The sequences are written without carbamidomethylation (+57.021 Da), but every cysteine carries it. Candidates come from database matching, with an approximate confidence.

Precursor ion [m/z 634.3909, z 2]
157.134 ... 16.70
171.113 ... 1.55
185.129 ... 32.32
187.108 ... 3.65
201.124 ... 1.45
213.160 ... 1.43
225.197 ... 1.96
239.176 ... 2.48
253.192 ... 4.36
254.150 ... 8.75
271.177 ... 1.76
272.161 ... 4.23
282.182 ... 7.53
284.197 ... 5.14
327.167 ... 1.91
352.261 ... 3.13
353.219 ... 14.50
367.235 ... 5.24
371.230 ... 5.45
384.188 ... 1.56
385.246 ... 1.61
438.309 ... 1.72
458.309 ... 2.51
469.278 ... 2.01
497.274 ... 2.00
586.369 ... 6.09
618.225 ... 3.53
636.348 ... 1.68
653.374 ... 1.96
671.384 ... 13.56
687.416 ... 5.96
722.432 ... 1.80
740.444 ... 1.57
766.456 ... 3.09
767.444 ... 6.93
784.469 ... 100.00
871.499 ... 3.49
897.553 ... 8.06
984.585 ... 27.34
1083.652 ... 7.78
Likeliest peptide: ALVSLPTGAGIRL
Match confidence: secure
Modifications: none; Chemical formula: C57H102N16O16; Matched intensity: 78%; Backbone bonds with an ion: 7 of 12; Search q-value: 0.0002; Taxon: Caenorhabditis elegans; Cleavage: one end was not made by the enzyme; Order not fixed by the main ion series: A1-L2, G8-A9, G10-L13
Fragment assignments: a(2) (157.134) | int GI (171.113) | b(2) (185.129) | int VS (187.108) | int SL (201.124) | int LV (213.160) | y(2)-NH3 (271.177) | b(3) (284.197) | int PTGA (327.167) | b(4)-H2O (353.219) | b(4) (371.230) | int PTGAG (384.188) | y(4) (458.309) | int PTGAGI (497.274) | y(6) (586.369) | y(7) (687.416) | y(8)-H2O (766.456) | y(8)-NH3 (767.444) | y(8) (784.469) | y(9) (897.553) | y(10) (984.585) | y(11) (1083.652)

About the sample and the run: The sample comes from Caenorhabditis elegans. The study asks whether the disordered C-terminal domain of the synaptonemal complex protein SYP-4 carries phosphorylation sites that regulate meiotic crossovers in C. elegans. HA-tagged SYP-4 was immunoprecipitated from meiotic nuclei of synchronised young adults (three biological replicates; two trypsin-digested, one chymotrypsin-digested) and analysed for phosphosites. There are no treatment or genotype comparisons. The sample: strain: syp-4::ha(ie29); gfp::cosa-1(meIs8); genotype: HA-tagged SYP-4, GFP-tagged COSA-1; material: meiotic nuclei from germline; time: young adult (48 hours after L1); medium: peptone-enriched nematode growth medium with E. coli OP50; treatment: bait: anti-HA antibody (SYP-4::HA); extract: anti-HA immunoprecipitation, in-gel digestion. Proteins were proteolysed with chymotrypsin.